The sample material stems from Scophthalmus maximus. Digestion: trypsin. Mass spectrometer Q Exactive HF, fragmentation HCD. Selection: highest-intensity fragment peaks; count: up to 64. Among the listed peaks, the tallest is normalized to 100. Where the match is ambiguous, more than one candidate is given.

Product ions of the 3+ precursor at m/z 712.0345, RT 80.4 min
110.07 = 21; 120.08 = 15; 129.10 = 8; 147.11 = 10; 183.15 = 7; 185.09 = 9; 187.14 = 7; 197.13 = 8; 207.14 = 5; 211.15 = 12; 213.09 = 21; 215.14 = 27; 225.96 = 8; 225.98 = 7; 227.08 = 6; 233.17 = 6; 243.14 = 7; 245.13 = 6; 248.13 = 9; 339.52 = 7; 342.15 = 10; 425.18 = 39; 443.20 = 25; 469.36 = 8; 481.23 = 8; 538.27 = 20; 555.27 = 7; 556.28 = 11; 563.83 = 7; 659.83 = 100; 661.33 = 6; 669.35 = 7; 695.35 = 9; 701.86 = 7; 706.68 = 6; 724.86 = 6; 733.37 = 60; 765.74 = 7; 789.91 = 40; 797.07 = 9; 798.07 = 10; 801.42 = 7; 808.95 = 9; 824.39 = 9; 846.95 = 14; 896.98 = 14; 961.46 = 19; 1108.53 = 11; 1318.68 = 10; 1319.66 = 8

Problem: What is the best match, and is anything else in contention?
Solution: [-17.0265]-QMVTLLFPLFHEHASPQR
Estimated confidence: high, 99%

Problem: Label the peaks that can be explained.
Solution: 695.35 = y6, 824.39 = y7, 961.46 = y8, 481.23 = y8++, 1108.53 = y9, 1318.68 = y11, 659.83 = y11++, 733.37 = y12++, 789.91 = y13++, 896.98 = y15++, 342.15 = b3, 443.20 = b4, 556.28 = b5, 669.35 = b6, 724.86 = y12-NH3++, 425.18 = b4-H2O, 538.27 = b5-H2O, 183.15 = internal PL-CO, 185.09 = internal SP, 187.14 = internal TL-CO, 197.13 = internal TL-H2O, 211.15 = internal PL, 215.14 = internal TL, 245.13 = internal FP, 110.07 = immonium H, 120.08 = immonium F

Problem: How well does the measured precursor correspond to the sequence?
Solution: The m/z calculates to 712.0349, so the error is -0.6 ppm.

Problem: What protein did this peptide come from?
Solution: E3 ubiquitin-protein ligase RNF170 (rnf170, A0A2U9CH81), residues 134 to 151.

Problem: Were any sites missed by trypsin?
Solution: No, none.

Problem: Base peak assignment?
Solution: m/z 659.83: y11++, the last 11 residues (PLFHEHASPQR), charge 2+.